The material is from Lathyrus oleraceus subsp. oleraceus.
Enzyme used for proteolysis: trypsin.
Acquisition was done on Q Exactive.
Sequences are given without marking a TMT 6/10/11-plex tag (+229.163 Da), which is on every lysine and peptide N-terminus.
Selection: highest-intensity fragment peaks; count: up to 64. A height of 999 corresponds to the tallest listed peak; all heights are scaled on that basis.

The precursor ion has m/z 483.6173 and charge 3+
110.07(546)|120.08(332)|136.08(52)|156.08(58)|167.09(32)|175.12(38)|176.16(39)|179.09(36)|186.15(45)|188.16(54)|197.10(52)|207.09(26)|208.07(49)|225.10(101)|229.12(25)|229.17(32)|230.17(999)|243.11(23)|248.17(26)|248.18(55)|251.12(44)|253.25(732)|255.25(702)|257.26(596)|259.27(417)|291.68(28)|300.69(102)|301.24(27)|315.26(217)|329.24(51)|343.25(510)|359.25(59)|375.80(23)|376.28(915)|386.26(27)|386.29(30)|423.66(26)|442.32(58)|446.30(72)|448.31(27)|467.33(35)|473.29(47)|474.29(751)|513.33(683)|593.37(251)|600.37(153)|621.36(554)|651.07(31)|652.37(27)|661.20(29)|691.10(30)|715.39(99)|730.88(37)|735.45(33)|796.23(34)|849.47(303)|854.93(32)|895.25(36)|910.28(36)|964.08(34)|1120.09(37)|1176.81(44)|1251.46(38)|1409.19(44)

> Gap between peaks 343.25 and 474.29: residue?
The gap amounts to 131.04; the matching residue is methionine (M) at residue mass 131.04.

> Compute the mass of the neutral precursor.
In daltons, 1447.830, from (m/z − 1.00728) × 3.

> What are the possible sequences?
- IMFLDSHK - 99%

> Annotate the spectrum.
tag ion 230.17
y1 376.28
b2 474.29
y2 513.33
b3 621.36
Imm-H 110.07
b1 343.25
Imm-F 120.08
b5 849.47
a3 593.37
a1 315.26
y3 600.37
y3²⁺ 300.69
internal-SH 225.10
y4 715.39
a2 446.30
y1-NH3 359.25
internal-SH-CO 197.10
y3-H2O²⁺ 291.68
internal-SH-H2O 207.09
internal-LD 229.12

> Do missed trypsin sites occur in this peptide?
None were missed.